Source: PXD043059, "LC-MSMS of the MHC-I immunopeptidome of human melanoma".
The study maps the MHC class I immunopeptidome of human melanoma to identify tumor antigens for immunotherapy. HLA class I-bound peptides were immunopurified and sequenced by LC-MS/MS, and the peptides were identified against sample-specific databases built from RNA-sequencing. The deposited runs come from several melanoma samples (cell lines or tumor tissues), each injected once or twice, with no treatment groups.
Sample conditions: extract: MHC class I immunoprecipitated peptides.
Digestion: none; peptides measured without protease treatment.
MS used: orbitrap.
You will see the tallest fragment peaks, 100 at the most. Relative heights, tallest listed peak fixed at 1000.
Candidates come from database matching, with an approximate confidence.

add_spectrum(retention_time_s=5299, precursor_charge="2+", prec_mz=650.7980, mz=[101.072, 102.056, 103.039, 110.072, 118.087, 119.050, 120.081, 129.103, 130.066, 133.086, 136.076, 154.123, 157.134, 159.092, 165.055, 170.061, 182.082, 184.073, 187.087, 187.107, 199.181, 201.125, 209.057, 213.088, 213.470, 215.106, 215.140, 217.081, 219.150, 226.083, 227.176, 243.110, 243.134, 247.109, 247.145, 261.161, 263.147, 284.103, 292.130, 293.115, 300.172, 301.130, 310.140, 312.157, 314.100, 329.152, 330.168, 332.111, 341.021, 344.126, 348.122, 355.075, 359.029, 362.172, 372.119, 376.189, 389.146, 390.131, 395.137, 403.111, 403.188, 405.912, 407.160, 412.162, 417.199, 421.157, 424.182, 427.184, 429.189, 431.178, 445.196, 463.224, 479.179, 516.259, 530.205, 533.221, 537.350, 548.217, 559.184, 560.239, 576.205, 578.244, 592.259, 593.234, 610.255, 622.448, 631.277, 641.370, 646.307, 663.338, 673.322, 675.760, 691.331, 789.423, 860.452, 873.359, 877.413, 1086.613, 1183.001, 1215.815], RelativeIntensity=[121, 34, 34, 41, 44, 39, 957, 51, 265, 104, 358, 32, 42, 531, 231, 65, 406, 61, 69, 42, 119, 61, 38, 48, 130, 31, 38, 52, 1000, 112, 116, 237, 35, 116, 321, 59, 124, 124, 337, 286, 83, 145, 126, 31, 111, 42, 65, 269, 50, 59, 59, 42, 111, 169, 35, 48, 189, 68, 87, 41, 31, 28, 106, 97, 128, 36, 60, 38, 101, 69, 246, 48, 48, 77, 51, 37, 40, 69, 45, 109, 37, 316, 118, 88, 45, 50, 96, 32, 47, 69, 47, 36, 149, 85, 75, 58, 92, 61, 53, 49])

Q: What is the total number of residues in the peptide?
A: Number of residues: 10.

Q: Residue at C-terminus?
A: It is tyrosine (Y).

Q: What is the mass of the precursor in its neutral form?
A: Neutral mass = 2 × (m/z − 1.00728) = 1299.581 Da.

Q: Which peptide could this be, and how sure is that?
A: FVDTDIWNQY (confident, 99%)

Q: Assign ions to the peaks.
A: [(182.082, "y1"), (310.140, "y2"), (424.182, "y3"), (610.255, "y4"), (247.145, "b2"), (362.172, "b3"), (463.224, "b4"), (578.244, "b5"), (691.331, "b6"), (877.413, "b7"), (292.130, "y2-18"), (293.115, "y2-17"), (407.160, "y3-17"), (593.234, "y4-17"), (560.239, "b5-18"), (673.322, "b6-18"), (219.150, "a2"), (663.338, "a6"), (217.081, "int(DT)"), (243.110, "int(NQ)"), (300.172, "int(IW)"), (301.130, "int(WN)"), (312.157, "int(TDI-18)"), (314.100, "int(DTD-18)"), (330.168, "int(TDI)"), (332.111, "int(DTD)"), (429.189, "int(WNQ)"), (431.178, "int(VDTD)"), (445.196, "int(DTDI)"), (101.072, "immonium Q"), (120.081, "immonium F"), (136.076, "immonium Y"), (159.092, "immonium W")]

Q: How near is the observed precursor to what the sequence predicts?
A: Taking 650.7959 as the calculated m/z, the error equals +3.3 ppm.